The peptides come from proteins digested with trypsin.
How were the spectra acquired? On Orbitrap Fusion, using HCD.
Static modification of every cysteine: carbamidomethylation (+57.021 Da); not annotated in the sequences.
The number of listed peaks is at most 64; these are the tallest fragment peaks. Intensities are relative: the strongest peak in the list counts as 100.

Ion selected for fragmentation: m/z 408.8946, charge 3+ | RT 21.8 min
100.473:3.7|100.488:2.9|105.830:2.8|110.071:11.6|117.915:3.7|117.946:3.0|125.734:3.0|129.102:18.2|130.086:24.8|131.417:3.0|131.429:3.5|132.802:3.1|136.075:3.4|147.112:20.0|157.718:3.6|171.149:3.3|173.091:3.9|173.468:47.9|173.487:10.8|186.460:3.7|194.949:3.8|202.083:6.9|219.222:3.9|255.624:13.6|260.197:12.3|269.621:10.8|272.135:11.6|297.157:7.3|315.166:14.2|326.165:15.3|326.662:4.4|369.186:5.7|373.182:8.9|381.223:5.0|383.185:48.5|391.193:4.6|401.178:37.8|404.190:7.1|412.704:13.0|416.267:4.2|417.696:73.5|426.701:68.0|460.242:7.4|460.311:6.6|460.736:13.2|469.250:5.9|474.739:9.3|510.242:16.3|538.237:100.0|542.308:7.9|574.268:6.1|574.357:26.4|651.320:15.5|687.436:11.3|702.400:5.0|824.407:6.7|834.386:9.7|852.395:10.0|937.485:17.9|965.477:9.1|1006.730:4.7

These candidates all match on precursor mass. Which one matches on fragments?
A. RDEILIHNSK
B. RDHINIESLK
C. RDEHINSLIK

C

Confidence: very strong
Interpreted peaks:
- b4, 538.237
- b7-H2O²⁺, 417.696
- b7²⁺, 426.701
- b6²⁺, 383.185
- b3, 401.178
- y5, 574.357
- y1-NH3, 130.086
- y1, 147.112
- y1-H2O, 129.102
- a8, 937.485
- a4, 510.242
- b5, 651.320
- b5²⁺, 326.165
- internal INS, 315.166
- y2, 260.197
- imm H, 110.071
- b2, 272.135
- y6, 687.436
- b4²⁺, 269.621
- b7, 852.395
- b7-H2O, 834.386
- b8, 965.477
- a3, 373.182
- internal INS-H2O, 297.157
- internal NS, 202.083
- y4, 460.311